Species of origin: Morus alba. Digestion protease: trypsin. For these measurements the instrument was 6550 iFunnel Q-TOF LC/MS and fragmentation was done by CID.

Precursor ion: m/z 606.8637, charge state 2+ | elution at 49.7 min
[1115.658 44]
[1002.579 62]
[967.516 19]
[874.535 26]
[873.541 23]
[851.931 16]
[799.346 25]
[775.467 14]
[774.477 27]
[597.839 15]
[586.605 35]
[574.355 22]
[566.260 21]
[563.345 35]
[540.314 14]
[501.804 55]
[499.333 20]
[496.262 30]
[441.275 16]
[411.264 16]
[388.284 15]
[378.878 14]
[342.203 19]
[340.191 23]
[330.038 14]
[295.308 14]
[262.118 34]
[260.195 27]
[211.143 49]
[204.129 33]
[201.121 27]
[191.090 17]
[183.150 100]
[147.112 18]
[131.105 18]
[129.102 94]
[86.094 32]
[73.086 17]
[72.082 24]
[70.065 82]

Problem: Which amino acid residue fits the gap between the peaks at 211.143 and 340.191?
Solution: A difference of 129.048 is observed; it matches glutamate (E), residue mass 129.043.

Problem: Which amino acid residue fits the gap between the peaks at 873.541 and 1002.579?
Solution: The two peaks differ by 129.038; this matches glutamate (E), residue mass 129.043.

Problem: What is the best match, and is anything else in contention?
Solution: PIEVTVGELKK (0.99)

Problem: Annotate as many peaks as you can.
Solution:
70.065: immonium P
72.082: immonium V
86.094: immonium L/I
129.102: y1-H2O
147.112: y1
183.150: a2
211.143: b2
340.191: b3
342.203: internal IEV
499.333: y4-H2O
501.804: y9(2+)
574.355: y5
774.477: y7
873.541: y8
1002.579: y9
1115.658: y10

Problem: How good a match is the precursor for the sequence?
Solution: Theoretical m/z 606.8635; mass error +0.3 ppm.

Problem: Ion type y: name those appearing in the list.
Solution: y1, y5, y7, y8, y9 and y10.